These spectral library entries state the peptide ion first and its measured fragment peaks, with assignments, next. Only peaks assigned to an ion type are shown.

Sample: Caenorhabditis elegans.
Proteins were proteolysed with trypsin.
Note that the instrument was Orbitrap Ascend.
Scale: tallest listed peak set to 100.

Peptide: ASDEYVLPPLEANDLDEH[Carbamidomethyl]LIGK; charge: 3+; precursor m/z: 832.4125
136.08   2 [imm. Y]
159.08   1 [b2]
183.15   2 [int(LP-CO)]
203.07   1 [int(SD)]
204.13   2 [y2]
211.14   2 [int(LP)]
235.14   1 [int(YV-CO)]
245.08   4 [int(DE)]
256.09   3 [b3-H2O]
263.14   1 [int(YV)]
274.10   3 [b3]
293.11   2 [int(EY)]
308.20   1 [int(LPP)]
317.22   2 [y3]
332.11   2 [int(SDE)]
374.17   2 [int(EYV-H2O)]
375.15   2 [a4]
385.14   2 [b4-H2O]
392.18   1 [int(EYV)]
403.14   4 [b4]
408.14   4 [int(DEY)]
430.30   1 [y4]
437.24   2 [int(PPLE)]
495.17   2 [int(SDEY)]
507.21   1 [int(DEYV)]
538.21   3 [a5]
548.20   2 [b5-H2O]
566.21   6 [b5]
624.38   2 [y5]
637.28   2 [a6]
647.27   3 [b6-H2O]
665.28   7 [b6]
750.37   1 [a7]
753.43   2 [y6]
760.35   2 [b7-H2O]
778.36   5 [b7]
810.91   5 [y14++]
850.44   5 [y7-H2O]
859.44   100 [y15++]
868.45   1 [y7]
907.47   1 [y16-NH3++]
915.98   22 [y16++]
965.51   4 [y17++]
966.02   7 [y17++ iso1]
981.54   2 [y8]
1047.05   4 [y18++]
1210.61   2 [y10]
1281.64   3 [y11]
1410.69   2 [y12]
1620.83   5 [y14]
1717.88   3 [y15]
Chance of being right: 85%

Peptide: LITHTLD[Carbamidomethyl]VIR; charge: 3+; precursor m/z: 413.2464
86.10   96 [imm. L/I]
110.07   23 [imm. H]
158.09   2 [y1-NH3]
175.12   18 [y1]
187.14   6 [int(IT-CO)]
199.18   51 [a2]
211.12   8 [int(TH-CO)]
215.14   5 [int(IT)]
221.10   5 [int(TH-H2O)]
227.18   5 [b2]
239.11   53 [int(TH)]
271.18   4 [y2-NH3]
286.14   6 [int(LD[Carbamidomethyl])]
288.20   12 [y2]
322.15   3 [int(THT-H2O)]
334.19   3 [int(ITH-H2O)]
340.16   7 [int(THT)]
352.20   3 [int(ITH)]
387.19   3 [int(TLD[Carbamidomethyl])]
387.27   9 [y3]
446.75   33 [y7-H2O++]
453.25   4 [int(ITHT)]
455.76   42 [y7++]
497.28   47 [y8-H2O++]
506.28   54 [y8++]
542.29   2 [y4-NH3]
548.32   2 [b5-H2O]
553.82   13 [y9-H2O++]
559.32   29 [y4]
562.82   28 [y9++]
566.33   4 [b5]
672.40   34 [y5]
755.44   12 [y6-H2O]
773.45   100 [y6]
851.46   3 [b7]
892.50   3 [y7-H2O]
910.51   14 [y7]
1011.55   2 [y8]
Chance of being right: 90%